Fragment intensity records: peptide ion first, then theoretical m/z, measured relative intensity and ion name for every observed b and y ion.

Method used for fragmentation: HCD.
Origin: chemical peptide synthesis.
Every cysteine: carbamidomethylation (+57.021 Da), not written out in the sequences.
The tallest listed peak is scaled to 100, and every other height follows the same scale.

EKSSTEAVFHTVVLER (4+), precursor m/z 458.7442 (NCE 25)
#1 1000.557 -> I=3 "y8"
#2 853.489 -> I=8 "y7"
#3 787.912 -> I=10 "y14++"
#4 733.336 -> I=4 "b7"
#5 716.430 -> I=28 "y6"
#6 662.299 -> I=7 "b6"
#7 650.356 -> I=21 "y11++"
#8 615.382 -> I=4 "y5"
#9 585.835 -> I=100 "y10++"
#10 550.317 -> I=40 "y9++"
#11 533.257 -> I=3 "b5"
#12 525.611 -> I=44 "y14+++"
#13 516.314 -> I=14 "y4"
#14 500.782 -> I=50 "y8++"
#15 427.248 -> I=26 "y7++"
#16 417.246 -> I=19 "y3"
#17 304.162 -> I=8 "y2"
#18 258.145 -> I=4 "b2"
#19 175.119 -> I=4 "y1"

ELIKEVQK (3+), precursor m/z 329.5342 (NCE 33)
#1 631.377 -> I=69 "y5"
#2 613.356 -> I=8 "b5"
#3 503.282 -> I=98 "y4"
#4 484.313 -> I=4 "b4"
#5 374.240 -> I=66 "y3"
#6 372.734 -> I=15 "y6++"
#7 316.192 -> I=34 "y5++"
#8 275.171 -> I=48 "y2"
#9 243.134 -> I=5 "b2"
#10 147.113 -> I=100 "y1"

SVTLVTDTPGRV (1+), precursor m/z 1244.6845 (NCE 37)
#1 1127.605 -> I=7 "b11"
#2 957.536 -> I=2 "y9"
#3 844.452 -> I=2 "y8"
#4 817.430 -> I=3 "b8"
#5 745.384 -> I=4 "y7"
#6 644.336 -> I=4 "y6"
#7 529.309 -> I=100 "y5"
#8 500.308 -> I=9 "b5"
#9 428.262 -> I=34 "y4"
#10 401.239 -> I=28 "b4"
#11 331.209 -> I=3 "y3"
#12 288.155 -> I=58 "b3"
#13 274.187 -> I=4 "y2"
#14 187.108 -> I=21 "b2"

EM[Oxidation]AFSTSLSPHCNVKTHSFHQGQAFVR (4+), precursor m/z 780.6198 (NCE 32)
#1 1313.650 -> I=22 "y11"
#2 1176.591 -> I=30 "y10"
#3 1119.043 -> I=36 "y19++"
#4 1089.559 -> I=17 "y9"
#5 1075.527 -> I=97 "y18++"
#6 1027.000 -> I=21 "y17++"
#7 958.471 -> I=63 "y16++"
#8 948.465 -> I=31 "y25+++"
#9 942.490 -> I=54 "y8"
#10 924.786 -> I=20 "y24+++"
#11 878.456 -> I=22 "y15++"
#12 875.763 -> I=76 "y23+++"
#13 846.752 -> I=34 "y22+++"
#14 813.070 -> I=31 "y21+++"
#15 805.432 -> I=48 "y7"
#16 746.364 -> I=20 "y19+++"
#17 717.354 -> I=100 "y18+++"
#18 707.852 -> I=18 "y12++"
#19 685.003 -> I=48 "y17+++"
#20 677.373 -> I=41 "y6"
#21 657.329 -> I=23 "y11++"
#22 588.799 -> I=20 "y10++"
#23 545.283 -> I=13 "y9++"
#24 471.749 -> I=16 "y8++"
#25 348.122 -> I=24 "b3"
#26 277.085 -> I=49 "b2"
#27 175.119 -> I=43 "y1"

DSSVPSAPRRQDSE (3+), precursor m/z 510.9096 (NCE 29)
#1 708.347 -> I=1 "y13++"
#2 664.831 -> I=32 "y12++"
#3 648.818 -> I=1 "b12++"
#4 634.279 -> I=1 "y5"
#5 621.315 -> I=12 "y11++"
#6 591.305 -> I=1 "b11++"
#7 571.781 -> I=100 "y10++"
#8 523.255 -> I=2 "y9++"
#9 479.739 -> I=1 "y8++"
#10 444.220 -> I=1 "y7++"
#11 389.167 -> I=1 "b4"
#12 290.098 -> I=2 "b3"
#13 235.092 -> I=1 "y2"
#14 203.066 -> I=4 "b2"
#15 148.060 -> I=1 "y1"

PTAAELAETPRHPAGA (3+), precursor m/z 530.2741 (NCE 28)
#1 1248.633 -> I=1 "y12"
#2 1137.590 -> I=2 "b11"
#3 1119.591 -> I=4 "y11"
#4 1006.506 -> I=17 "y10"
#5 935.469 -> I=14 "y9"
#6 884.436 -> I=1 "b9"
#7 806.427 -> I=17 "y8"
#8 783.388 -> I=8 "b8"
#9 750.384 -> I=1 "b15++"
#10 746.381 -> I=71 "y15++"
#11 721.873 -> I=3 "b14++"
#12 705.379 -> I=41 "y7"
#13 695.857 -> I=100 "y14++"
#14 686.354 -> I=4 "b13++"
#15 660.339 -> I=37 "y13++"
#16 654.346 -> I=7 "b7"
#17 637.828 -> I=61 "b12++"
#18 624.820 -> I=21 "y12++"
#19 608.326 -> I=2 "y6"
#20 583.309 -> I=13 "b6"
#21 569.299 -> I=7 "b11++"
#22 560.299 -> I=18 "y11++"
#23 503.757 -> I=10 "y10++"
#24 470.225 -> I=12 "b5"
#25 468.238 -> I=7 "y9++"
#26 452.225 -> I=5 "y5"
#27 403.717 -> I=16 "y8++"
#28 353.193 -> I=9 "y7++"
#29 341.182 -> I=8 "b4"
#30 315.166 -> I=52 "y4"
#31 270.145 -> I=9 "b3"
#32 218.114 -> I=2 "y3"
#33 199.108 -> I=39 "b2"
#34 147.076 -> I=4 "y2"

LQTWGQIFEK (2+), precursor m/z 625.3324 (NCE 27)
#1 1136.573 -> I=2 "y9"
#2 1103.552 -> I=1 "b9"
#3 1008.515 -> I=100 "y8"
#4 974.509 -> I=1 "b8"
#5 907.467 -> I=33 "y7"
#6 827.441 -> I=1 "b7"
#7 721.388 -> I=35 "y6"
#8 714.357 -> I=1 "b6"
#9 664.366 -> I=3 "y5"
#10 586.298 -> I=3 "b5"
#11 568.790 -> I=4 "y9++"
#12 536.308 -> I=8 "y4"
#13 529.277 -> I=1 "b4"
#14 504.761 -> I=3 "y8++"
#15 454.237 -> I=3 "y7++"
#16 423.224 -> I=16 "y3"
#17 343.198 -> I=15 "b3"
#18 276.155 -> I=6 "y2"
#19 242.150 -> I=66 "b2"
#20 147.113 -> I=7 "y1"